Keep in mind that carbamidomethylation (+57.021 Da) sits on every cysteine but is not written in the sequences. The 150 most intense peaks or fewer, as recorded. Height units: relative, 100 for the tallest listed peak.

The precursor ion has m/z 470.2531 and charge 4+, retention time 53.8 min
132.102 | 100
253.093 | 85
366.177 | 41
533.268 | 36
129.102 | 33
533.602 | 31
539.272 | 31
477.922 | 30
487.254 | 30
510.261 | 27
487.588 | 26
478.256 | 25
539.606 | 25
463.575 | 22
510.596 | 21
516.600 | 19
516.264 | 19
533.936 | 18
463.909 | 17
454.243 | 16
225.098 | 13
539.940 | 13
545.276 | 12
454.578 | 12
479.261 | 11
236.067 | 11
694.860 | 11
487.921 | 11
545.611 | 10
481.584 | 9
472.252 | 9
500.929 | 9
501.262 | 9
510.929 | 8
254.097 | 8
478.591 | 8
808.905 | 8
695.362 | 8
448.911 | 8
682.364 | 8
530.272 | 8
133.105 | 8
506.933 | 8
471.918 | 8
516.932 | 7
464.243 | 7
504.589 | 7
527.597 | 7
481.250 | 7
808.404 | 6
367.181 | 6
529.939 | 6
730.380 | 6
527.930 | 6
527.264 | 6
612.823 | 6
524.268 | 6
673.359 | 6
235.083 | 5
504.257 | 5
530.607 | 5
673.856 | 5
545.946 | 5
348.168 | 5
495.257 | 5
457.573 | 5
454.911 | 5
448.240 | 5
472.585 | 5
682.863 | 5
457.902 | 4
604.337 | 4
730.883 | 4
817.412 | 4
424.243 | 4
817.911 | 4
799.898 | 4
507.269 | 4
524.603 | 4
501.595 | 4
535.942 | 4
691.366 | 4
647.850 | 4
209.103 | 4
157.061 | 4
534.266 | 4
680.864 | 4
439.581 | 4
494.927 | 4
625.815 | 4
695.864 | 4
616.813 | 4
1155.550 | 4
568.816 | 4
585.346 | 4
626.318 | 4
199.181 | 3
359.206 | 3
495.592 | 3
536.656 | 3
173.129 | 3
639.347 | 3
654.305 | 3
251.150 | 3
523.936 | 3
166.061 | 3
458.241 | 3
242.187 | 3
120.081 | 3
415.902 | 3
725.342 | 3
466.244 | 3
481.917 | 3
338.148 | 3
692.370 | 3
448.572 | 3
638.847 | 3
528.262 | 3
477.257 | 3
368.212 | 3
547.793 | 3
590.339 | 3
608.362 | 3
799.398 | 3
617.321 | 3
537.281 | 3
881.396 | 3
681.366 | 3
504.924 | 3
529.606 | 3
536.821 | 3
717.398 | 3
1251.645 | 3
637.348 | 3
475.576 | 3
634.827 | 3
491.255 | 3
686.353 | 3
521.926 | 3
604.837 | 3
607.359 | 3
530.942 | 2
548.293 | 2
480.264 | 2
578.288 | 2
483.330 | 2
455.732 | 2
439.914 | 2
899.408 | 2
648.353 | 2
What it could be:
  DHLIKQGMKAEHASSLL 99%
Chemical formula: C81H136N24O25S; Explained intensity: 43%; Bonds covered: 10 of 16; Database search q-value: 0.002; Measured neutral mass: 1876.983 Da; Peptide ends: one end was not made by the enzyme; Residues whose order the peaks leave open: D1-H2, I4-K5, G7-E11
Fragment ions: y1 = 132.102, b2 = 253.093, b3 = 366.177, b5 = 607.359, b6++ = 368.212, b11 = 1251.645, b12++ = 694.860, b12+++ = 463.575, b13++ = 730.380, b13+++ = 487.254, b14+++ = 516.264, b15++ = 817.412, b15+++ = 545.276, y13-H2O++ = 691.366, b2-H2O = 235.083, b3-H2O = 348.168, b6-H2O = 717.398, b6-H2O++ = 359.206, b12-NH3++ = 686.353, b15-H2O++ = 808.404, b15-NH3++ = 808.905, a2 = 225.098, int. HA = 209.103, int. IK = 242.187, int. HL = 251.150, int. AEH = 338.148, int. KAEH = 466.244, int. LIKQ = 483.330, y1 M+1 = 133.105, b2 M+1 = 254.097, b3 M+1 = 367.181, b12+++ M+1 = 463.909, b12+++ M+2 = 464.243, b13+++ M+1 = 487.588, b13+++ M+2 = 487.921, b14+++ M+1 = 516.600, b14+++ M+2 = 516.932, b15+++ M+1 = 545.611, b15+++ M+2 = 545.946, b12++ M+1 = 695.362, b12++ M+2 = 695.864, b13++ M+1 = 730.883, b15++ M+1 = 817.911

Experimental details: Digestion protease: Asp-N. MS2 spectra: HCD, acquired on Orbitrap Exploris 480.